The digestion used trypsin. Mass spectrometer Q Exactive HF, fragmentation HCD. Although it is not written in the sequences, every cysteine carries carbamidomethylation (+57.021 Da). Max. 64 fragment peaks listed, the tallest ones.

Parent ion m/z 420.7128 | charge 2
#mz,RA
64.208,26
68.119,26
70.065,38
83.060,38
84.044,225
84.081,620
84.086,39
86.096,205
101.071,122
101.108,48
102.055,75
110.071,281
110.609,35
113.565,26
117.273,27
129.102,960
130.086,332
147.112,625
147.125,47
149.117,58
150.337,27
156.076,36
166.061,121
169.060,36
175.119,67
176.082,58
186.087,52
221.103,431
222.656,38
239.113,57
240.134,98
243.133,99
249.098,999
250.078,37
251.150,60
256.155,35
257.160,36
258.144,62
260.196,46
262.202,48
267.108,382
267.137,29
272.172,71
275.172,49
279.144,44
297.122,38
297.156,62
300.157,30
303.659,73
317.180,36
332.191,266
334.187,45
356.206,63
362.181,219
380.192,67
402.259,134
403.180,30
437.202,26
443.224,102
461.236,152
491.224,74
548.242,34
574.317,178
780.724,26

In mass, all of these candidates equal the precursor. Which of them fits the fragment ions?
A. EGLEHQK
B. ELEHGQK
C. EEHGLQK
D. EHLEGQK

Result: D, EHLEGQK. The b and y ion matches total 3 for A, 4 for B, 2 for C and 7 for D.

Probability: 99%
Fragment annotation: y1 at 147.11, y2 at 275.17, y3 at 332.19, y4 at 461.24, y5 at 574.32, b2 at 267.11, b3 at 380.19, y1-H2O at 129.10, y1-NH3 at 130.09, y2-H2O at 257.16, y2-NH3 at 258.14, y4-H2O at 443.22, b2-H2O at 249.10, b3-H2O at 362.18, b4-H2O at 491.22, b5-H2O at 548.24, a1 at 102.06, a2 at 239.11, internal GQ at 186.09, internal LE at 243.13, internal HL at 251.15, internal LEG at 300.16, Imm-E-H2O at 84.04, Imm-K-NH3 at 84.08, Imm-L/I at 86.10, Imm-Q at 101.07, Imm-K at 101.11, Imm-H at 110.07